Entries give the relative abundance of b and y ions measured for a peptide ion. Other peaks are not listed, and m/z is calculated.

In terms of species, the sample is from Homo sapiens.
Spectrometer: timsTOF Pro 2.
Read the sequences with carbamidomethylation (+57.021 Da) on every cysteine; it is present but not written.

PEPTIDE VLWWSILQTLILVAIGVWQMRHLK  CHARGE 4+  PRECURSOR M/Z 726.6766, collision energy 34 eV
moz 397.2558; rel 56; id y3
moz 399.2391; rel 70; id b3
moz 553.3569; rel 57; id y4
moz 577.8162; rel 32; id y9^2+
moz 585.3184; rel 13; id b4
moz 634.3582; rel 100; id y10^2+
moz 669.8768; rel 63; id y11^2+
moz 672.3504; rel 26; id b5
moz 684.3974; rel 13; id y5
moz 719.4110; rel 63; id y12^2+
moz 775.9531; rel 80; id y13^2+
moz 785.4344; rel 39; id b6
moz 832.4951; rel 62; id y14^2+
moz 889.0371; rel 61; id y15^2+
moz 939.5609; rel 24; id y16^2+
moz 998.5353; rel 35; id y7
moz 1060.1323; rel 52; id y18^2+
moz 1116.6743; rel 21; id y19^2+
moz 1154.6251; rel 49; id y9
moz 1663.9829; rel 35; id y14

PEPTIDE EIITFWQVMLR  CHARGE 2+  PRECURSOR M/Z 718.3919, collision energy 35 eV
moz 243.1339; rel 74; id b2
moz 288.2030; rel 43; id y2
moz 356.2180; rel 58; id b3
moz 419.2435; rel 15; id y3
moz 457.2657; rel 38; id b4
moz 518.3119; rel 32; id y4
moz 604.3341; rel 100; id b5
moz 646.3705; rel 88; id y5
moz 832.4498; rel 65; id y6
moz 979.5182; rel 37; id y7
moz 1017.5404; rel 37; id b8
moz 1080.5659; rel 54; id y8
moz 1148.5809; rel 15; id b9
moz 1193.6499; rel 35; id y9

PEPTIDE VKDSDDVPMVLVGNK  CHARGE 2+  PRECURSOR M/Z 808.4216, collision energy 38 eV
moz 228.1707; rel 34; id b2
moz 318.1772; rel 96; id y3
moz 343.1976; rel 27; id b3
moz 417.2456; rel 50; id y4
moz 430.2296; rel 36; id b4
moz 530.3297; rel 55; id y5
moz 545.2566; rel 34; id b5
moz 629.3981; rel 36; id y6
moz 660.2835; rel 100; id b6
moz 759.3519; rel 42; id b7
moz 760.4386; rel 30; id y7
moz 857.4913; rel 86; id y8
moz 956.5598; rel 66; id y9
moz 987.4452; rel 15; id b9
moz 1071.5867; rel 14; id y10
moz 1086.5135; rel 14; id b10
moz 1186.6136; rel 30; id y11
moz 1273.6456; rel 15; id y12
moz 1298.6660; rel 53; id b12
moz 1355.6875; rel 30; id b13
moz 1388.6726; rel 15; id y13

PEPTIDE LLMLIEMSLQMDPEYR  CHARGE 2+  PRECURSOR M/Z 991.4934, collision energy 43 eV
moz 358.2159; rel 57; id b3
moz 471.3000; rel 100; id b4
moz 564.2776; rel 73; id y4
moz 679.3046; rel 22; id y5
moz 713.4266; rel 41; id b6
moz 810.3451; rel 86; id y6
moz 938.4036; rel 20; id y7
moz 1044.5831; rel 49; id b9
moz 1051.4877; rel 20; id y8
moz 1269.5602; rel 43; id y10
moz 1398.6028; rel 22; id y11

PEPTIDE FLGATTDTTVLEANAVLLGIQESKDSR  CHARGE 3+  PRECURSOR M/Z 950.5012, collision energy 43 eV
moz 318.1812; rel 33; id b3
moz 377.1779; rel 15; id y3
moz 566.8015; rel 100; id y10^2+
moz 921.9996; rel 16; id y17^2+
moz 962.4902; rel 15; id y8
moz 1019.5116; rel 76; id y9
moz 1132.5957; rel 16; id y10
moz 1180.6188; rel 57; id y22^2+
moz 1245.6797; rel 16; id y11
moz 1249.6311; rel 88; id b12
moz 1295.1720; rel 72; id y25^2+

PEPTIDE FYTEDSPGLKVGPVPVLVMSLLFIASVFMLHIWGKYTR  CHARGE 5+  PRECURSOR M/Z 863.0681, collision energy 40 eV
moz 276.1666; rel 46; id y2
moz 311.1390; rel 24; id b2
moz 412.1867; rel 38; id b3
moz 439.2299; rel 62; id y3
moz 462.2585; rel 69; id y7^2+
moz 530.7880; rel 10; id y8^2+
moz 567.3250; rel 27; id y4
moz 619.3086; rel 23; id b11^2+
moz 624.3464; rel 88; id y5
moz 647.8193; rel 23; id b12^2+
moz 656.2562; rel 10; id b5
moz 726.3845; rel 30; id y11^2+
moz 743.2883; rel 29; id b6
moz 745.8799; rel 20; id b14^2+
moz 775.9186; rel 50; id y12^2+
moz 794.4063; rel 59; id b15^2+
moz 810.4257; rel 33; id y6
moz 819.4347; rel 67; id y13^2+
moz 843.9405; rel 44; id b16^2+
moz 854.9532; rel 72; id y14^2+
moz 897.3625; rel 10; id b8
moz 900.4825; rel 48; id b17^2+
moz 911.4952; rel 100; id y15^2+
moz 923.5098; rel 33; id y7
moz 950.0167; rel 56; id b18^2+
moz 985.0295; rel 67; id y16^2+
moz 1010.4465; rel 54; id b9
moz 1041.5715; rel 90; id y17^2+
moz 1060.5687; rel 72; id y8
moz 1098.1135; rel 33; id y18^2+
moz 1141.6295; rel 38; id y19^2+
moz 1173.6527; rel 50; id y9
moz 1207.1498; rel 69; id y20^2+
moz 1237.6100; rel 11; id b11
moz 1256.6840; rel 21; id y21^2+
moz 1294.6313; rel 11; id b12
moz 1304.6932; rel 45; id y10
moz 1313.2261; rel 46; id y22^2+
moz 1451.7616; rel 48; id y11
moz 1490.7526; rel 12; id b14

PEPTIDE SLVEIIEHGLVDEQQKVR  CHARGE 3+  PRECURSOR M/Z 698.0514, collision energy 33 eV
moz 201.1234; rel 67; id b2
moz 274.1874; rel 10; id y2
moz 300.1918; rel 23; id b3
moz 329.7034; rel 54; id y5^2+
moz 394.2247; rel 53; id y6^2+
moz 402.2823; rel 44; id y3
moz 429.2344; rel 46; id b4
moz 451.7382; rel 73; id y7^2+
moz 489.7664; rel 100; id b9^2+
moz 530.3409; rel 62; id y4
moz 542.3184; rel 50; id b5
moz 586.3251; rel 55; id y10^2+
moz 653.3561; rel 64; id b12^2+
moz 654.8546; rel 48; id y11^2+
moz 719.3759; rel 50; id y12^2+
moz 775.9179; rel 27; id y13^2+
moz 784.4451; rel 50; id b7
moz 787.4421; rel 57; id y6
moz 832.4600; rel 50; id y14^2+
moz 896.9813; rel 59; id y15^2+
moz 902.4690; rel 23; id y7
moz 946.5154; rel 64; id y16^2+
moz 1001.5374; rel 24; id y8
moz 1003.0575; rel 24; id y17^2+
moz 1091.6095; rel 77; id b10
moz 1114.6215; rel 27; id y9
moz 1171.6429; rel 45; id y10
moz 1308.7019; rel 40; id y11
moz 1437.7445; rel 11; id y12

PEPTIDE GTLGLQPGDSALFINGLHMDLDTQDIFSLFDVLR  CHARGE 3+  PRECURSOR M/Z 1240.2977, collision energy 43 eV
moz 329.1819; rel 20; id b4
moz 387.2714; rel 18; id y3
moz 570.3246; rel 100; id b6
moz 649.3668; rel 68; id y5
moz 841.4434; rel 38; id y14^2+
moz 926.4578; rel 59; id b10
moz 1118.0593; rel 23; id y19^2+
moz 1575.2843; rel 77; id y28^2+
moz 1681.8795; rel 64; id y14

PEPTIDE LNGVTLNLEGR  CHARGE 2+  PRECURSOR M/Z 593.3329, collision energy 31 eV
moz 232.1404; rel 51; id y2
moz 285.1557; rel 27; id b3
moz 361.1830; rel 62; id y3
moz 474.2671; rel 13; id y4
moz 588.3100; rel 73; id y5
moz 701.3940; rel 100; id y6
moz 802.4418; rel 76; id y7
moz 901.5101; rel 56; id y8
moz 958.5316; rel 15; id y9
moz 1072.5746; rel 48; id y10

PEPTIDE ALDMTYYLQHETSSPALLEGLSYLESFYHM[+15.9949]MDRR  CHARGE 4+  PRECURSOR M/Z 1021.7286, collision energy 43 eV
moz 300.1554; rel 64; id b3
moz 331.2201; rel 29; id y2
moz 431.1959; rel 13; id b4
moz 532.2436; rel 52; id b5
moz 629.7764; rel 46; id y9^2+
moz 695.3069; rel 60; id b6
moz 750.8398; rel 31; id y11^2+
moz 832.3714; rel 64; id y12^2+
moz 858.3702; rel 72; id b7
moz 869.3931; rel 52; id b15^2+
moz 904.9116; rel 41; id b16^2+
moz 932.4294; rel 43; id y14^2+
moz 960.9402; rel 99; id y15^2+
moz 961.4537; rel 62; id b17^2+
moz 971.4543; rel 13; id b8
moz 1017.9957; rel 86; id b18^2+
moz 1024.4452; rel 100; id y7
moz 1025.4615; rel 54; id y16^2+
moz 1082.0035; rel 54; id y17^2+
moz 1082.5170; rel 17; id b19^2+
moz 1138.5455; rel 38; id y18^2+
moz 1174.0641; rel 49; id y19^2+
moz 1222.5905; rel 55; id y20^2+
moz 1266.1066; rel 14; id y21^2+
moz 1424.6676; rel 30; id y24^2+
moz 1640.7261; rel 28; id b14

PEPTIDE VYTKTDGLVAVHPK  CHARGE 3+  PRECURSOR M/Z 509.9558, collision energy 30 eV
moz 244.1656; rel 62; id y2
moz 263.1390; rel 34; id b2
moz 381.2245; rel 95; id y3
moz 480.2929; rel 100; id y4
moz 492.2816; rel 71; id b4
moz 551.3300; rel 65; id y5
moz 582.8404; rel 31; id y11^2+
moz 650.3984; rel 57; id y6
moz 765.3777; rel 17; id b7
moz 878.4618; rel 32; id b8
moz 935.5309; rel 15; id y9
moz 1036.5786; rel 72; id y10

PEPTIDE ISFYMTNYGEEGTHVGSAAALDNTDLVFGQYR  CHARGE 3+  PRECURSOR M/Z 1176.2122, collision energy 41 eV
moz 338.1823; rel 25; id y2
moz 348.1918; rel 30; id b3
moz 511.2551; rel 68; id b4
moz 523.2623; rel 14; id y4
moz 670.3307; rel 100; id y5
moz 769.3992; rel 62; id y6
moz 882.4832; rel 26; id y7
moz 948.9761; rel 12; id y18^2+
moz 997.5101; rel 26; id y8
moz 1017.5056; rel 57; id y19^2+
moz 1020.4495; rel 54; id b8
moz 1043.9624; rel 48; id b20^2+
moz 1096.5402; rel 46; id y21^2+
moz 1098.5579; rel 13; id y9
moz 1100.5044; rel 56; id b21^2+
moz 1158.0179; rel 60; id b22^2+
moz 1206.5135; rel 12; id b10
moz 1254.0935; rel 37; id y24^2+
moz 1265.5632; rel 12; id b24^2+
moz 1323.0767; rel 15; id b25^2+
moz 1327.6277; rel 25; id y11
moz 1392.6466; rel 52; id y26^2+
moz 1429.1530; rel 51; id b27^2+
moz 1443.1704; rel 14; id y27^2+
moz 1508.6907; rel 13; id y28^2+
moz 1511.7489; rel 13; id y13
moz 1676.7588; rel 64; id b31^2+

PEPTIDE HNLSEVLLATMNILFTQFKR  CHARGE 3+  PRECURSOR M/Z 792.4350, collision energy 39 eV
moz 340.6718; rel 57; id b6^2+
moz 397.2138; rel 31; id b7^2+
moz 450.2823; rel 19; id y3
moz 452.2252; rel 36; id b4
moz 453.7558; rel 57; id b8^2+
moz 470.2742; rel 23; id y7^2+
moz 489.2744; rel 62; id b9^2+
moz 539.7982; rel 31; id b10^2+
moz 578.3409; rel 41; id y4
moz 581.2678; rel 12; id b5
moz 583.8376; rel 46; id y9^2+
moz 649.3579; rel 51; id y10^2+
moz 662.3399; rel 23; id b12^2+
moz 679.3886; rel 35; id y5
moz 680.3362; rel 100; id b6
moz 699.8818; rel 19; id y11^2+
moz 718.8820; rel 9; id b13^2+
moz 735.4003; rel 13; id y12^2+
moz 775.4240; rel 9; id b14^2+
moz 791.9423; rel 40; id y13^2+
moz 793.4203; rel 26; id b7
moz 826.4570; rel 35; id y6
moz 848.4844; rel 21; id y14^2+
moz 898.0186; rel 31; id y15^2+
moz 906.5043; rel 9; id b8
moz 939.5411; rel 38; id y7
moz 977.5414; rel 20; id b9
moz 1006.0559; rel 21; id y17^2+
moz 1037.0455; rel 44; id b18^2+
moz 1052.6251; rel 26; id y8
moz 1078.5891; rel 32; id b10
moz 1119.6194; rel 44; id y19^2+
moz 1166.6681; rel 26; id y9
moz 1323.6726; rel 25; id b12
moz 1398.7562; rel 32; id y11

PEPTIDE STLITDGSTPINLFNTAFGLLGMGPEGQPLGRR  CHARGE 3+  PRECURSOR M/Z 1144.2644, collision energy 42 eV
moz 415.2551; rel 87; id b4
moz 516.3028; rel 74; id b5
moz 533.7913; rel 41; id y10^2+
moz 599.3115; rel 38; id y11^2+
moz 631.3297; rel 18; id b6
moz 684.3643; rel 100; id y13^2+
moz 876.4309; rel 16; id b9
moz 878.4698; rel 39; id y17^2+
moz 1278.1812; rel 95; id y24^2+
moz 1313.6947; rel 20; id b13
moz 1328.7051; rel 49; id y25^2+
moz 1372.2211; rel 67; id y26^2+
moz 1458.2452; rel 79; id y28^2+